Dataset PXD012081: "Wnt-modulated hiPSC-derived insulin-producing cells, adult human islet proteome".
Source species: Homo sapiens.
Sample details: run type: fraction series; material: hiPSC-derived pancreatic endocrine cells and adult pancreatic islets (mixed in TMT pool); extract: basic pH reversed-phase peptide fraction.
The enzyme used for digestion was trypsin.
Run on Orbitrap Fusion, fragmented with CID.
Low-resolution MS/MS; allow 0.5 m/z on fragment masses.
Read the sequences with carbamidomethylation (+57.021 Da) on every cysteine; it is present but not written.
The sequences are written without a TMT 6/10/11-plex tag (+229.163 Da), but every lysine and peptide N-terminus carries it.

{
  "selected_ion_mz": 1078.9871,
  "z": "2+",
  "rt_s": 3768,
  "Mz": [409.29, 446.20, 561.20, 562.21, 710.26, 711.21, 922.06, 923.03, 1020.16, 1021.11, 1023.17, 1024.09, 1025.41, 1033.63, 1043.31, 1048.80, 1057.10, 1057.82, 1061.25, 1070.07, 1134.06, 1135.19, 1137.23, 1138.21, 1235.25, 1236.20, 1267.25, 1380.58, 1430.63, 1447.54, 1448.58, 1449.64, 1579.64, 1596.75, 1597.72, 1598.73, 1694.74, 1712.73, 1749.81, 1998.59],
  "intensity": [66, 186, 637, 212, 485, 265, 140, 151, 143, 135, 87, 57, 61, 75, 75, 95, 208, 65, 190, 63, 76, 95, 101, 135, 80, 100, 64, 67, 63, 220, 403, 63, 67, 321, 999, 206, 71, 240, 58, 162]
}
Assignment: TDDGCLENTPDTAEFSR (prob. 0.90)
Modifications: only the fixed ones; Explained intensity: 47%; Bonds covered: 7 of 16; Species: Homo sapiens; Residues the ladder does not order: T1-D2, G4-E7, P10-D11, T12-E14, F15-R17
Peak annotations:
409.29,y3+
710.26,y6+
922.06,y8+
1023.17,y9+
1137.23,y10+
1596.75,y14+
446.20,b2+
561.20,b3+
1020.16,b7+
1235.25,b9+
1447.54,b11+
1579.64,y14-NH3+
1694.74,y15-NH3+
1430.63,b11-NH3+
1070.07,p-H2O++
562.21,b3+ M+1
711.21,y6+ M+1
1024.09,y9+ M+1